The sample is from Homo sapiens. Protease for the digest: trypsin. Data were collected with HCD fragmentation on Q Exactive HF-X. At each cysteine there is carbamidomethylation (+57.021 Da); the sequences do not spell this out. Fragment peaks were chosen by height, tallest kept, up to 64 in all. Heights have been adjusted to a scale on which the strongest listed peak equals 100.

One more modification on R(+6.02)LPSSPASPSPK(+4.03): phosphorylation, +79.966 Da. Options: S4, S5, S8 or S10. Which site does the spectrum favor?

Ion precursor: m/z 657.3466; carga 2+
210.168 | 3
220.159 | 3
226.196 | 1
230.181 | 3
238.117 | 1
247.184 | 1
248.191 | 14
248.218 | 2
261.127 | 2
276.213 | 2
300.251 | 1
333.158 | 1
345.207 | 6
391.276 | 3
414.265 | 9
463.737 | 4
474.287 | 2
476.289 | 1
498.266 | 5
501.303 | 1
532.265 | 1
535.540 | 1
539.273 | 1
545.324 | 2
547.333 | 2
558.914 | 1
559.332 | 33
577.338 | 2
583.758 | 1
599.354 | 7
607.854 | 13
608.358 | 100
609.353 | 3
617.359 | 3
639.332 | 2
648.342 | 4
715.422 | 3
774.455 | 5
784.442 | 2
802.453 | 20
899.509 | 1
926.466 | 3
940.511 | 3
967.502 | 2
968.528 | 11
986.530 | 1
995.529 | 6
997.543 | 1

The location is S10: R(+6.02)LPSSPASPS(+79.97)PK(+4.03). The observation of b8 at 802.453 and b9 at 899.509 is consistent with S10 and inconsistent with S8. For b5 at 547.333, b7 at 715.422 and b8 at 802.453, S10 gives a match and placement on S5 gives none. What is seen for b5 at 547.333, b7 at 715.422 and b8 at 802.453 fits S10 and does not fit S4.

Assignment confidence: 99%
Annotation: y2-H2O = 230.181, y2 = 248.191, a2 = 248.218, b2 = 276.213, y4-H3PO4 = 414.265, y5-H3PO4 = 501.303, b5 = 547.333, precursor-H3PO4(2+) = 608.358, precursor-H2O(2+) = 648.342, b7 = 715.422, a8 = 774.455, b8-H2O = 784.442, b8 = 802.453, b9 = 899.509, y10-H3PO4 = 940.511, b10-H3PO4 = 968.528